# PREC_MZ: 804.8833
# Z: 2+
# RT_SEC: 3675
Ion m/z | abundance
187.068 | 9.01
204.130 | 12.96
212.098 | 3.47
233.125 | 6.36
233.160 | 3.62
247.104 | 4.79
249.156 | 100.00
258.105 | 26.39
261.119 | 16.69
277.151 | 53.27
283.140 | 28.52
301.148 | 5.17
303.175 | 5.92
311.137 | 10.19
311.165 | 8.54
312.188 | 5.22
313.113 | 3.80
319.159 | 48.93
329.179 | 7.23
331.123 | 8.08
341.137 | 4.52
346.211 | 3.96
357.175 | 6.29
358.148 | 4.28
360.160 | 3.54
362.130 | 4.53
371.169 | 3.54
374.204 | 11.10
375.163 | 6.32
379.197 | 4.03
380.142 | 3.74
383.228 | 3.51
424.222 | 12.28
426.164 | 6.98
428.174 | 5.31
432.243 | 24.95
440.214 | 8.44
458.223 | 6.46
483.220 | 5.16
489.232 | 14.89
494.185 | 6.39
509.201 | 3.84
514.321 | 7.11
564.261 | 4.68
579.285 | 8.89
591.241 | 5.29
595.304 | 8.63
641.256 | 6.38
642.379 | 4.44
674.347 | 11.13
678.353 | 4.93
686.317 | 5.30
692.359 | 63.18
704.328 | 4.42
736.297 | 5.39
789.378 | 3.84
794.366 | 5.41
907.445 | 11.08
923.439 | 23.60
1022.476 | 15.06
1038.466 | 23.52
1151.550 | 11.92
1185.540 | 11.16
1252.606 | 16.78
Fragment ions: 187.068 = b(2), 258.105 = b(3), 303.175 = y(3), 329.179 = a(4), 357.175 = b(4), 440.214 = b(5)-H2O, 458.223 = b(5), 579.285 = y(5), 678.353 = y(6), 923.439 = y(9), 1038.466 = y(10), 1151.550 = y(11), 1252.606 = y(12)
Hits:
  ADAVTLDGGMVFEAGR - very high
Mods: none; Chemical formula: C68H109N19O24S; Monoisotopic mass: 1607.7614 Da; Precursor mass error: -5.8 ppm; Bonds covered: 9 of 15; Precursor neutral mass: 1607.752 Da; Order not shown by the fragments: A1-D2, G8-M10, F12-E13, A14-R16

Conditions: The enzyme used for digestion was trypsin. Mass spectrometer: impact II.